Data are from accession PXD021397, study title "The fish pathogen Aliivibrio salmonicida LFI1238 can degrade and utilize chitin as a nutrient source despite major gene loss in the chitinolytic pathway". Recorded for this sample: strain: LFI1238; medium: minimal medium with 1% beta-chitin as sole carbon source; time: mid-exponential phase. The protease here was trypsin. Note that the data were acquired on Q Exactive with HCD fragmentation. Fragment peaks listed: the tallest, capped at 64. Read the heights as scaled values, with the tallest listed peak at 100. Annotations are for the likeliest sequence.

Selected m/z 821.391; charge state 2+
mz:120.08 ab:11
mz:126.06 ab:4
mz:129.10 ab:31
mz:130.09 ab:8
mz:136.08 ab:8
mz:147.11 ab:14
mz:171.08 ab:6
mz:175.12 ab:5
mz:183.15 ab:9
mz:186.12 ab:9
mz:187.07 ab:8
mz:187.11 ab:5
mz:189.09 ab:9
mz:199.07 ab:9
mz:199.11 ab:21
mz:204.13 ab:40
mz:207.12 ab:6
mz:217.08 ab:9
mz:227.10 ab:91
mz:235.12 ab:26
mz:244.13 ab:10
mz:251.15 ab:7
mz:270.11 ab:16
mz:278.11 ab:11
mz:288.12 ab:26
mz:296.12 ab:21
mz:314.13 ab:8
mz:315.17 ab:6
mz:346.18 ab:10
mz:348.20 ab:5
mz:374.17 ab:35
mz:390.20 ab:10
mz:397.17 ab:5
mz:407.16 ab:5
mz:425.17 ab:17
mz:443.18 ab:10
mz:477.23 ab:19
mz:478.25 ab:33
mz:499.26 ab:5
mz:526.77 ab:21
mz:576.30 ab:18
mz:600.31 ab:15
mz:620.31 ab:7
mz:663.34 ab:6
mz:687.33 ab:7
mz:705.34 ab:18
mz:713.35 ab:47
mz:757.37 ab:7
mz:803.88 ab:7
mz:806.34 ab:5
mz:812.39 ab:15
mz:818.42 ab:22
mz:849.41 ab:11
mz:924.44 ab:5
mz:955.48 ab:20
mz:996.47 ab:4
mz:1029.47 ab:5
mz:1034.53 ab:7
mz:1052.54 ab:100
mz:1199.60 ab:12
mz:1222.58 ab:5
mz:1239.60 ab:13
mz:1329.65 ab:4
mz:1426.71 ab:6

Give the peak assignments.
147.11 = y1+, 204.13 = y2+, 390.20 = y4+, 477.23 = y5+, 576.30 = y6+, 705.34 = y7+, 818.42 = y8+, 955.48 = y9+, 478.25 = y9++, 1052.54 = y10+, 526.77 = y10++, 1199.60 = y11+, 600.31 = y11++, 713.35 = y13++, 217.08 = b2+, 314.13 = b3+, 443.18 = b4+, 129.10 = y1-H2O+, 130.09 = y1-NH3+, 186.12 = y2-H2O+, 187.11 = y2-NH3+, 315.17 = y3-H2O+, 687.33 = y7-H2O+, 1034.53 = y10-H2O+, 199.07 = b2-H2O+, 296.12 = b3-H2O+, 425.17 = b4-H2O+, 806.34 = b7-H2O+, 189.09 = a2+, 812.39 = parent-H2O++, 187.07 = internal-GE, 199.11 = internal-PE-CO, 207.12 = internal-PH-CO, 227.10 = internal-PE, 235.12 = internal-PH, 244.13 = internal-VSG, 251.15 = internal-HL, 348.20 = internal-PHL, 374.17 = internal-PEF, 663.34 = internal-PHLEVS, 120.08 = imm. F

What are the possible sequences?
{"ESPEFPHLEVSGEGK": "99%"}

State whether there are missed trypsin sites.
No.